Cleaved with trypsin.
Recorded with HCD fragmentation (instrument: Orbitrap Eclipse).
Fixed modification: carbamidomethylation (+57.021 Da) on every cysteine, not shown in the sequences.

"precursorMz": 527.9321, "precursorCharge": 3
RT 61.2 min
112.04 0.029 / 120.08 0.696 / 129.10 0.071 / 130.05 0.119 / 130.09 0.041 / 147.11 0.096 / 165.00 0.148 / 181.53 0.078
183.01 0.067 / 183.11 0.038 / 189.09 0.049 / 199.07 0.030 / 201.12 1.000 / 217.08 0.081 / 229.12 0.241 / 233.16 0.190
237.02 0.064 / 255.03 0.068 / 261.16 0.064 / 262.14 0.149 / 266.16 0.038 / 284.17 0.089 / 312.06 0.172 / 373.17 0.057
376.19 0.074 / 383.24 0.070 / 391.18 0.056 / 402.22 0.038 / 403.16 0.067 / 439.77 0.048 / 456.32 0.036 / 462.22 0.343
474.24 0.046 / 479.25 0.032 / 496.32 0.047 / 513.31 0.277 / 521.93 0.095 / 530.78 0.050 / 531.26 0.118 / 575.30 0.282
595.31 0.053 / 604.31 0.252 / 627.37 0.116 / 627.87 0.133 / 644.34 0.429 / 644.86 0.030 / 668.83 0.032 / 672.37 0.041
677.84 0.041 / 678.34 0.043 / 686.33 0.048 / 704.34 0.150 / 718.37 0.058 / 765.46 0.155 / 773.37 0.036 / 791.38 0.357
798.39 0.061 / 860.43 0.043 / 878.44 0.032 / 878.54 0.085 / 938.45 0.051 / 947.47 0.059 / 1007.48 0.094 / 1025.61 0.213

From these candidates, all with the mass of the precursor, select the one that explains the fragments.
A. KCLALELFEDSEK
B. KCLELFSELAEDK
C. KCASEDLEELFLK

Candidate B, KCLELFSELAEDK.

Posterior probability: 99%
Peak assignments:
147.11 y1 +K
262.14 y2 +D
391.18 y3 +E
462.22 y4 +A
575.30 y5 +L
704.34 y6 +E
791.38 y7 +S
938.45 y8 +F
402.22 b3 +KCL
531.26 b4 +E
644.34 b5 +L
878.44 b7 +FS
1007.48 b8 +E
129.10 y1-H2O
130.09 y1-NH3
373.17 y3-H2O
686.33 y6-H2O
773.37 y7-H2O
860.43 b7-H2O
521.93 precursor-H2O³⁺
189.09 int(SE-CO)
199.07 int(SE-H2O)
217.08 int(SE)
233.16 int(LF-CO)
261.16 int(LF)
403.16 int(CLE)
120.08 imm(F)